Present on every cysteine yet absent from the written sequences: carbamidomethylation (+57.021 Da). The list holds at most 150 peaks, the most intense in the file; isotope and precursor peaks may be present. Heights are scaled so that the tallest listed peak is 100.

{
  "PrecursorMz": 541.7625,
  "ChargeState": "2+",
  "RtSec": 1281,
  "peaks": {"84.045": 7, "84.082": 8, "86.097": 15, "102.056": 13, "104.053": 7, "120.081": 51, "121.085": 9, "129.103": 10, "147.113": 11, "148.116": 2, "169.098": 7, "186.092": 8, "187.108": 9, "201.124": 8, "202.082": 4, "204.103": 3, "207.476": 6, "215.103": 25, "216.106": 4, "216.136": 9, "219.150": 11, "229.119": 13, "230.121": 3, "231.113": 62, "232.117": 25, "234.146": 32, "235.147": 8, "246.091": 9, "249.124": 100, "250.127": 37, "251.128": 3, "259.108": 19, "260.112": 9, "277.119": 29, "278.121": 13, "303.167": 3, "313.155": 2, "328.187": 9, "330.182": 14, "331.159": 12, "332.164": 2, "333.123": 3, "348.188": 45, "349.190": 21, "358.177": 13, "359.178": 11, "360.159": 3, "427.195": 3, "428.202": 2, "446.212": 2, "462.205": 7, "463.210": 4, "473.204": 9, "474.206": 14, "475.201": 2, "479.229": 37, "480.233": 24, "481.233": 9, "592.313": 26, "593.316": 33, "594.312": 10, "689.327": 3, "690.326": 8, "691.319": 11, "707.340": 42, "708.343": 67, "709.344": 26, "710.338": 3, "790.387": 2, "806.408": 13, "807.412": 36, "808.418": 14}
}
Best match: EFVDLMNSK
Certainty: 99%
Error: -0.9 ppm
Share of listed intensity explained: 75%
Cleavages seen: 7 of 8
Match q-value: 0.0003
Protein: Gamma-butyrobetaine dioxygenase (BBOX1, O75936)
Position in protein: 316-324
Species: Homo sapiens
Observed mass: 1081.510 Da
Order not fixed by the main ion series: E1-F2
Annotation:
m/z 84.045: immonium E-18
m/z 84.082: immonium K-17
m/z 86.097: immonium L/I
m/z 102.056: a1
m/z 104.053: immonium M
m/z 120.081: immonium F
m/z 121.085: immonium F iso1
m/z 129.103: y1-18
m/z 147.113: y1
m/z 148.116: y1 iso1
m/z 187.108: internal VD-28
m/z 201.124: internal DL-28
m/z 202.082: internal NS
m/z 215.103: internal VD
m/z 216.106: internal VD iso1
m/z 216.136: y2-18
m/z 229.119: internal DL
m/z 230.121: internal DL iso1
m/z 231.113: y4-18^2
m/z 234.146: y2
m/z 235.147: y2 iso1
m/z 246.091: internal MN
m/z 249.124: a2
m/z 250.127: a2 iso1
m/z 251.128: a2 iso2
m/z 259.108: b2-18
m/z 260.112: b2-18 iso1
m/z 277.119: b2
m/z 278.121: b2 iso1
m/z 328.187: internal VDL
m/z 330.182: y3-18
m/z 331.159: y3-17
m/z 332.164: y3-17 iso1
m/z 333.123: internal MNS
m/z 348.188: y3
m/z 349.190: y3 iso1
m/z 358.177: b3-18
m/z 359.178: internal LMN
m/z 360.159: internal DLM
m/z 462.205: y4-17
m/z 463.210: y4-17 iso1
m/z 473.204: b4-18
m/z 474.206: internal DLMN
m/z 479.229: y4
m/z 480.233: y4 iso1
m/z 481.233: y4 iso2
m/z 592.313: y5
m/z 689.327: y6-18
m/z 707.340: y6
m/z 806.408: y7

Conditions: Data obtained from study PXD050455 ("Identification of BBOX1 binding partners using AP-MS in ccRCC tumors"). This one is from Homo sapiens. The sample: material: cell-derived xenograft tumor; extract: HA-agarose immunoprecipitate, tryptic digest. The protease here was trypsin. MS2 spectra: HCD, acquired on Q Exactive HF.